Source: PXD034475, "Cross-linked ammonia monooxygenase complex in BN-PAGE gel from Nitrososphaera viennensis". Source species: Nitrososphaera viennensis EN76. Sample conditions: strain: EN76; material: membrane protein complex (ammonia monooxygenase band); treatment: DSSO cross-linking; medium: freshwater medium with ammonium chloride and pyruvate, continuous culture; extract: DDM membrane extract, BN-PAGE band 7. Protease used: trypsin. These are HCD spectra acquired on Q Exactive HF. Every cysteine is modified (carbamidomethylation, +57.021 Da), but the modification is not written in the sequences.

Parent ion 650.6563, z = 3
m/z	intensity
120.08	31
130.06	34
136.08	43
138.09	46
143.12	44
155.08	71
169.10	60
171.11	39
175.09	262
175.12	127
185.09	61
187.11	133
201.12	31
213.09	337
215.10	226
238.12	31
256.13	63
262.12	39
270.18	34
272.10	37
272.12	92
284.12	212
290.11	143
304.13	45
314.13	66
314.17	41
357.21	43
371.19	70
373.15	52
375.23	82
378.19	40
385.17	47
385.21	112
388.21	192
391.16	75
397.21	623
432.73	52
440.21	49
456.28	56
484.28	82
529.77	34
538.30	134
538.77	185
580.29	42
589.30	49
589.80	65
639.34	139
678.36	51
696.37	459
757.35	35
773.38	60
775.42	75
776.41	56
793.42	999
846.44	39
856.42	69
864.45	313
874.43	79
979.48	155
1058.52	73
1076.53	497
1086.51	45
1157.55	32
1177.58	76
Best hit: VDVGLSW(+15.99)TPDAPGTYTVR
Probability correct: 0.75
Alternative assignments: other, 0.25
Neutral mass: 1948.947 Da
Assignments:
120.08	31	n/a
130.06	34	n/a
136.08	43	Y immonium
138.09	46	n/a
143.12	44	int. GL-CO
155.08	71	int. PG
169.10	60	int. AP
171.11	39	int. GL
175.09	262	n/a
175.12	127	y1
185.09	61	int. PD-CO
187.11	133	a2
201.12	31	int. LS
213.09	337	int. PD
215.10	226	b2
238.12	31	int. PGT-H2O
256.13	63	int. PGT
262.12	39	int. SW(+15.99)-CO
270.18	34	int. VGL
272.10	37	int. SW(+15.99)-H2O
272.12	92	int. DVG
284.12	212	int. PDA
290.11	143	int. SW(+15.99)
304.13	45	int. W(+15.99)T
314.13	66	int. TPD
314.17	41	b3
357.21	43	int. VGLS
371.19	70	b4
373.15	52	int. SW(+15.99)T-H2O
375.23	82	y3
378.19	40	n/a
385.17	47	int. TPDA
385.21	112	int. DVGL
388.21	192	y7-H2O²⁺
391.16	75	int. SW(+15.99)T
397.21	623	y7²⁺
432.73	52	y8²⁺
440.21	49	n/a
456.28	56	a5
484.28	82	b5
529.77	34	y10-H2O²⁺
538.30	134	y4
538.77	185	y10²⁺
580.29	42	y11-H2O²⁺
589.30	49	y11²⁺
589.80	65	y11²⁺ 13C
639.34	139	y5
678.36	51	y6-H2O
696.37	459	y6
757.35	35	n/a
773.38	60	b7
775.42	75	n/a
776.41	56	n/a
793.42	999	y7
846.44	39	y8-H2O
856.42	69	b8-H2O
864.45	313	y8
874.43	79	b8
979.48	155	y9
1058.52	73	y10-H2O
1076.53	497	y10
1086.51	45	b10
1157.55	32	b11
1177.58	76	y11